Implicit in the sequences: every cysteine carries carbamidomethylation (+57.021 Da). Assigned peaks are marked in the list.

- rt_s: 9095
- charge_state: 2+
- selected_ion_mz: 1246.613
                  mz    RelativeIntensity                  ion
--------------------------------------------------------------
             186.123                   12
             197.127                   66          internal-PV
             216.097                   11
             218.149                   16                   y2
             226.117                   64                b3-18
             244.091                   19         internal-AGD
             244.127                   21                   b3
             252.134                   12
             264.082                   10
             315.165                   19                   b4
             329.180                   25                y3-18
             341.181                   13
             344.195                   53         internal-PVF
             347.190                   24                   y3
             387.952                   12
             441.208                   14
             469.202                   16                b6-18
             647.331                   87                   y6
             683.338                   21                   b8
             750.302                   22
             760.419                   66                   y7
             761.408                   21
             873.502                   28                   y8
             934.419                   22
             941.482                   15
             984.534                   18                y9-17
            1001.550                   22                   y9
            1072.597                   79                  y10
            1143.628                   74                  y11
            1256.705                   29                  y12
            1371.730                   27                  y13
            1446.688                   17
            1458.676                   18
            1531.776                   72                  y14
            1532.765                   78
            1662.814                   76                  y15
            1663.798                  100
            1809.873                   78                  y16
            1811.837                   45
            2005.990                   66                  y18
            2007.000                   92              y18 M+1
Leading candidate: GSVAGDPVFMCDLAAQLLNSVEAK
Estimated confidence: almost certain, 99%
Competing matches: nothing close
PTMs: only the fixed ones
Elemental formula: C107H174N28O36S2
Calculated monoisotopic mass: 2491.2087 Da
Explained intensity: 73%
Bonds covered: 16 of 23
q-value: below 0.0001
Order not shown by the fragments: G1-V3, G5-D6, P7-V8, N19-V21, A23-K24

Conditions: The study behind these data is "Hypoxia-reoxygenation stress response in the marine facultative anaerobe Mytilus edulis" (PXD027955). In terms of species, the sample is from Mytilus edulis. Experimental condition: material: digestive gland mitochondria; extract: phosphoprotein enrichment; treatment: hypoxia-reoxygenation (10 min anoxia, 15 min reoxygenation). Proteolytic enzyme: trypsin. For these measurements the instrument was Q Exactive.